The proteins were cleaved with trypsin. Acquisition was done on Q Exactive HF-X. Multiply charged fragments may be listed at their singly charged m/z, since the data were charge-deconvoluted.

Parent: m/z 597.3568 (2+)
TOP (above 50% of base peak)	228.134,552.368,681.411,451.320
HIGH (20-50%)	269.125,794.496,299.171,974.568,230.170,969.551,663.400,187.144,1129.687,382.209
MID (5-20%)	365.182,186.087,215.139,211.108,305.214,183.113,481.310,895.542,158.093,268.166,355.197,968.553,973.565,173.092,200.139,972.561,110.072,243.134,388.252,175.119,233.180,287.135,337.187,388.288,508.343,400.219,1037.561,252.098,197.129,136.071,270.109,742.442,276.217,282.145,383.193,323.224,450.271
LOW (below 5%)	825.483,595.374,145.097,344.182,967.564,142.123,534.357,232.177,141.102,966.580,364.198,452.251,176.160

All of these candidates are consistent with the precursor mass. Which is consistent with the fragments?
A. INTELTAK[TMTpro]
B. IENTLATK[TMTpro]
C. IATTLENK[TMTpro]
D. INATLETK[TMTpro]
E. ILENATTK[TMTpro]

Choice D (INATLETK[TMTpro]).

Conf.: 0.99
Fragment annotation:
145.10  AT-CO internal
158.09  NA-CO internal
173.09  AT internal
186.09  NA internal
187.14  TL-CO internal
197.13  TL-H2O internal
200.14  a2+
211.11  b2-NH3+
215.14  TL internal
228.13  b2+
243.13  LE internal
269.13  NAT-H2O internal
282.15  b3-NH3+
287.14  NAT internal
299.17  b3+
305.21  tag ion
344.18  TLE internal
382.21  b4-H2O+
383.19  b4-NH3+
400.22  b4+
451.32  y1+
534.36  y2-H2O+
552.37  y2+
663.40  y3-H2O+
681.41  y3+
794.50  y4+
895.54  y5+
966.58  y6+